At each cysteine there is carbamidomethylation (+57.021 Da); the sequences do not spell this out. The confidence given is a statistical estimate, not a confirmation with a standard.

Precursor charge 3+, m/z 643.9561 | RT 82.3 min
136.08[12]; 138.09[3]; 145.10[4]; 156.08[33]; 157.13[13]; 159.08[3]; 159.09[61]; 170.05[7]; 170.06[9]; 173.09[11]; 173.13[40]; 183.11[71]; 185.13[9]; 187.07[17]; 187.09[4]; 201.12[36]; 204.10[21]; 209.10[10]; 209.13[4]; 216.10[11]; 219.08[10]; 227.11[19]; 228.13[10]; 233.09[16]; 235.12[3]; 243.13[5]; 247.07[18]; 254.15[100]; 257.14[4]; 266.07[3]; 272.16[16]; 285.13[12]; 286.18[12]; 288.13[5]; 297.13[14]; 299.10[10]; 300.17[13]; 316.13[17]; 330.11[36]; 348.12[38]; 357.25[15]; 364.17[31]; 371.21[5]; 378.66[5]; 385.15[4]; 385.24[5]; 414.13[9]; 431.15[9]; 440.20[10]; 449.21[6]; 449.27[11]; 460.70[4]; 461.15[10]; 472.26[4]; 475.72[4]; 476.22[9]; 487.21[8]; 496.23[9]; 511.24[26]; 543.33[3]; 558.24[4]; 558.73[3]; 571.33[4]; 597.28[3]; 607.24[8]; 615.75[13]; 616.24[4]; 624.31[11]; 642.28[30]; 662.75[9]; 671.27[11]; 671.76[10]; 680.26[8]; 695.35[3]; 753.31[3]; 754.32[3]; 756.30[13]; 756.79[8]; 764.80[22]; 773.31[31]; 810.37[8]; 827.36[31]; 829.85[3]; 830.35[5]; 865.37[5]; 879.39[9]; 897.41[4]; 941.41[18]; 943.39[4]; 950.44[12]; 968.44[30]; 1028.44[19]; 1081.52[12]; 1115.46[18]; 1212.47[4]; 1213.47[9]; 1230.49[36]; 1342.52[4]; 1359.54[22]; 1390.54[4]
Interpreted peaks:
- 156.08: y1+ +H
- 227.11: y2+ +A
- 364.17: y3+ +H
- 511.24: y4+ +F
- 642.28: y5+ +M
- 827.36: y7+ +GQ
- 941.41: y8+ +N
- 1028.44: y9+ +S
- 1115.46: y10+ +S
- 558.24: y10++
- 1230.49: y11+ +D
- 615.75: y11++
- 1359.54: y12+ +E
- 680.26: y12++
- 773.31: y13++ +W
- 829.85: y14++ +L
- 865.37: y15++ +A
- 201.12: b2+ +VT
- 272.16: b3+ +A
- 385.24: b4+ +L
- 571.33: b5+ +W
- 209.10: y2-H2O+
- 753.31: y6-NH3+
- 1212.47: y11-H2O+
- 1213.47: y11-NH3+
- 607.24: y11-NH3++
- 1342.52: y12-NH3+
- 671.27: y12-H2O++
- 671.76: y12-NH3++
- 764.80: y13-NH3++
- 183.11: b2-H2O+
- 254.15: b3-H2O+
- 879.39: b16-NH3++
- 173.13: a2+
- 357.25: a4+
- 543.33: a5+
- 145.10: int. TA-CO
- 157.13: int. AL-CO
- 173.09: int. TA
- 185.13: int. AL
- 257.14: int. FH-CO
- 285.13: int. FH
- 286.18: int. TAL
- 288.13: int. WE-CO
- 300.17: int. LW
- 316.13: int. WE
- 371.21: int. ALW
- 431.15: int. WED
- 472.26: int. TALW
- 487.21: int. MFHA
- 159.09: imm(W)
- 830.35: y14++ iso1
ID: VTALWEDSSNGQMFHAH 99%
PTMs: none | Formula: C84H120N24O27S | Calculated mass: 1928.8475 Da | Error: -0.6 ppm | Intensity explained: 66% | Bond coverage: 14 of 16 | Source protein: DNA (cytosine-5)-methyltransferase 1 (DNMT1, P26358) | Protein positions: 779-795

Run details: Organism: Homo sapiens. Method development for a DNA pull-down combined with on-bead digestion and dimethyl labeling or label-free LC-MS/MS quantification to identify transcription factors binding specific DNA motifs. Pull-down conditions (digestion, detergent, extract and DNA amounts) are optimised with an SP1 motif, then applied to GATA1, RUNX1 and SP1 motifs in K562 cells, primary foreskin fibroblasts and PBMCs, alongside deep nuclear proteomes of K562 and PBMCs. Sample details: strain: K562; treatment: none (nuclear proteome); extract: nuclear extract, FASP digest; method: label-free, SAX fractionation; fraction: SAX pH 4. Note that fragmentation was by HCD.